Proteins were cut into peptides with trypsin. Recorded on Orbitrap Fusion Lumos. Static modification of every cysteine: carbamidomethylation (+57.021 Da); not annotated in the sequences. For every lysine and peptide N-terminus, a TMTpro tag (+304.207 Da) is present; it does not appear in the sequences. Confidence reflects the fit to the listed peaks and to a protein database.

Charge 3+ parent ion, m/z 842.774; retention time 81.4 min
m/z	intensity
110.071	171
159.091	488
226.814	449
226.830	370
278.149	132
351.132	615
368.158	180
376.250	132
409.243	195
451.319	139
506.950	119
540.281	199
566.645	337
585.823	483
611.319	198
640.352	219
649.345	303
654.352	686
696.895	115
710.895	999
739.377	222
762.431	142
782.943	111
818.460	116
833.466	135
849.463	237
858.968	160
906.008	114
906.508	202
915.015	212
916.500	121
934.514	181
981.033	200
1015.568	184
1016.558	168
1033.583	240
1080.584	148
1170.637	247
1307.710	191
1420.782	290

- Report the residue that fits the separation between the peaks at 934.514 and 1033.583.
  The separation is 99.069, consistent with valine (V) at residue mass 99.068.

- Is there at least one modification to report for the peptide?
  Negative.

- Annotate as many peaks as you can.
  y2 = 368.16 | b1 = 376.25 | b4 = 649.35 | b5 = 762.43 | b6 = 833.47 | b7 = 934.51 | b8 = 1033.58 | b9 = 1170.64 | b9++ = 585.82 | b10 = 1307.71 | b10++ = 654.35 | b11 = 1420.78 | b11++ = 710.90 | b15++ = 915.02 | b7-H2O = 916.50 | b8-H2O = 1015.57 | b14-H2O++ = 849.46 | b15-H2O++ = 906.01 | internal LPPT = 409.24 | internal PPTLM = 540.28 | internal PPTLMA = 611.32 | immonium H = 110.07 | immonium W = 159.09 | b15-H2O++ iso1 = 906.51

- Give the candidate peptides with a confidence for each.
  ATGDIATVHHLPPTLMAQWY, firm

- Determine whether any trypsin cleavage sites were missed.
  No, none.

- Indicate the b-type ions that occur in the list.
  b1, b4, b5, b6, b7, b8, b9, b10, b11 and b15.